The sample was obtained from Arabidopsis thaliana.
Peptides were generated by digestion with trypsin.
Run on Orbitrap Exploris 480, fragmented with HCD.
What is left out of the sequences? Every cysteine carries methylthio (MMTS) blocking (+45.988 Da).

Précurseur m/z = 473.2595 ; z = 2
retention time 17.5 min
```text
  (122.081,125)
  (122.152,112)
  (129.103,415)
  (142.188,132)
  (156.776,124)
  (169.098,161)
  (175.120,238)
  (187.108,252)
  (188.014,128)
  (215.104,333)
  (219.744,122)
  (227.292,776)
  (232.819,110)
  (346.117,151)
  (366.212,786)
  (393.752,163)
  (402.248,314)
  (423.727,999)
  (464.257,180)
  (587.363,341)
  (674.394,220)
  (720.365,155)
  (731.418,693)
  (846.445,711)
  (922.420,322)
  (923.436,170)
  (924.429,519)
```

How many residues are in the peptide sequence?
Length: 9 residues.

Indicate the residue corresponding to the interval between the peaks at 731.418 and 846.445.
Between the peaks lies a gap of 115.027, matching aspartate (D), for which the residue mass is 115.027.

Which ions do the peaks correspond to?
175.120,y_1 +R
402.248,y_3 +VQ
587.363,y_5 +GK
674.394,y_6 +S
731.418,y_7 +G
366.212,y_7^2+
846.445,y_8 +D
423.727,y_8^2+
215.104,b_2 +VD
187.108,a_2
464.257,precursor-H2O^2+

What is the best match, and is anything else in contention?
VDGSGKVQR, near certain, 99%

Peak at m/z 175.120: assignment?
m/z 175.120 corresponds to y_1, i.e. the last residue (R), charge 1+.